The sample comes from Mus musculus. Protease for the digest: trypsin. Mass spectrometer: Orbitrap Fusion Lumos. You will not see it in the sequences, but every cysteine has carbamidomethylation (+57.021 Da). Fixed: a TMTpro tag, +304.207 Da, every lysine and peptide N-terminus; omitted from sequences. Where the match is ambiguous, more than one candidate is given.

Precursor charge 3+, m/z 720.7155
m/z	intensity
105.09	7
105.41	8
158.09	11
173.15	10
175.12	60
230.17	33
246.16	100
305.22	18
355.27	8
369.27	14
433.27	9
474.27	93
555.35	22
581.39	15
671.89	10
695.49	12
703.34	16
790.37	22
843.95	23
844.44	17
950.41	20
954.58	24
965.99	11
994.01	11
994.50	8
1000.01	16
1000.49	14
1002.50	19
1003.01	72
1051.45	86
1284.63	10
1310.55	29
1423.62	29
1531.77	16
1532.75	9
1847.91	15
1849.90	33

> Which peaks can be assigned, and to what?
y1 +R at 175.12; y2 +A at 246.16; y4 +VE at 474.27; y7 +GGD at 703.34; y8 +S at 790.37; y9 +C at 950.41; y10 +T at 1051.45; y13 +SGD at 1310.55; y14 +I at 1423.62; b1(2+) +K at 369.27; b5(2+) at 555.35; b11(2+) at 843.95; y1-17 at 158.09; whole tag at 305.22

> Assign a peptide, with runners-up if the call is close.
- KISGDTCSGGDVEAR - 0.99

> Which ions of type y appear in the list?
y1, y2, y4, y7, y8, y9, y10, y13 and y14.

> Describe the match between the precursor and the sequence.
The error is +5.0 ppm relative to the theoretical m/z of 720.7119.

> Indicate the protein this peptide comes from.
Sortilin-related receptor (Sorl1, O88307), residues 730 to 744.